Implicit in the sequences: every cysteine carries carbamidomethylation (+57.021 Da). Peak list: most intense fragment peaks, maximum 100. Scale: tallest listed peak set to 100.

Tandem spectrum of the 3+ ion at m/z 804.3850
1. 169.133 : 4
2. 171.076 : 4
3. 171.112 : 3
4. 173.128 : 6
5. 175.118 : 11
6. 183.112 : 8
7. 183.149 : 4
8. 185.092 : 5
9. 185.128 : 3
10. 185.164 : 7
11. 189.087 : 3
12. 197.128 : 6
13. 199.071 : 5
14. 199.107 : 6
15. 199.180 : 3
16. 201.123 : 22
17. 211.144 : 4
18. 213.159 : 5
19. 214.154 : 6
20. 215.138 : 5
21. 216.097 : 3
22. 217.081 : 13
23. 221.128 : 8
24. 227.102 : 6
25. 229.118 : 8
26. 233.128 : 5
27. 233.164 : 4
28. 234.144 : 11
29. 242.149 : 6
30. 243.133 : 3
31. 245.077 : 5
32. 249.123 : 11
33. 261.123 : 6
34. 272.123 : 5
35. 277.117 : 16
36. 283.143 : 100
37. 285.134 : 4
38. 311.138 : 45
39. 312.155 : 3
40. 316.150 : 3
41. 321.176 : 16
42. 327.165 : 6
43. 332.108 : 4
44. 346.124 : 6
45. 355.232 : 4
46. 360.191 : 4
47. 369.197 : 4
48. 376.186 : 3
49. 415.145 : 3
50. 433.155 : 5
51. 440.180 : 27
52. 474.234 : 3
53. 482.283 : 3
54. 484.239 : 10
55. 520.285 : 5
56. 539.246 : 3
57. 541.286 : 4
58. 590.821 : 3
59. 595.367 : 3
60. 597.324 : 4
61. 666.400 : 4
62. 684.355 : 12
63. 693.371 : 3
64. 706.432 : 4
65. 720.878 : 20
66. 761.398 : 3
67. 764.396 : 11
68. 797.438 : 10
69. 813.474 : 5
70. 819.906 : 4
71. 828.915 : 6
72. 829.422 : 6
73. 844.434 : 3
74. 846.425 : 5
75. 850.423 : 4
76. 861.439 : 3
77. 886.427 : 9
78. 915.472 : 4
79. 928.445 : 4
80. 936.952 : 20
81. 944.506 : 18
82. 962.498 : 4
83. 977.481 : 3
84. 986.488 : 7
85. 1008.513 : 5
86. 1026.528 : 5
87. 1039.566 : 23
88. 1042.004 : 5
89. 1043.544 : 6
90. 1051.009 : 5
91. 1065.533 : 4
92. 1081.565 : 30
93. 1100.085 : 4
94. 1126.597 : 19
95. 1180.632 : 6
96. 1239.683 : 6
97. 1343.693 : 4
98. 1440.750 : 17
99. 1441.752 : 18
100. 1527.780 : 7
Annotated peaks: y2 234.144; y3 321.176; y4 484.239; y5 597.324; y6 684.355; y7 797.438; y8 944.506; y9 1081.565; y9++ 541.286; y10 1180.632; y10++ 590.821; y11 1343.693; y12 1440.750; y12++ 720.878; y13 1527.780; y13++ 764.396; y14++ 828.915; y15++ 886.427; y16++ 936.952; y17++ 986.488; y18++ 1051.009; b2 311.138; b3 440.180; b4 539.246; y14-H2O++ 819.906; y16-NH3++ 928.445; y17-H2O++ 977.481; y18-H2O++ 1042.004; a2 283.143; int. VT-CO 173.128; int. VT-H2O 183.112; int. SP 185.092; int. TD-CO 189.087; int. TD-H2O 199.071; int. VT 201.123; int. TD 217.081; int. EV 229.118; int. PY-CO 233.128; int. DE 245.077; int. FE-CO 249.123; int. PY 261.123; int. FE 277.117; int. HF 285.134; int. VTD 316.150; int. DES 332.108; int. TDE 346.124; int. PYV 360.191; int. FEV 376.186; int. TDES 433.155; y14++ M+1 829.422; y12 M+1 1441.752
Best match: YFEVTDESPYVHFLSLYSSK
Conf.: 99%
Alternative assignments: none
Mods: none; Formula: C114H159N23O35; Calculated mass: 2410.1369 Da; Matched intensity: 70%; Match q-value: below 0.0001; Protein match: Coronin (CORO1B, A0A671WEQ8); Species: Sparus aurata

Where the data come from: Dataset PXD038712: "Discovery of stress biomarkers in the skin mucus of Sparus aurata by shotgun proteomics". organism=Sparus aurata. Experimental condition: material: skin mucus; treatment: hypoxia. Digestion: trypsin. Spectra were acquired on Q Exactive.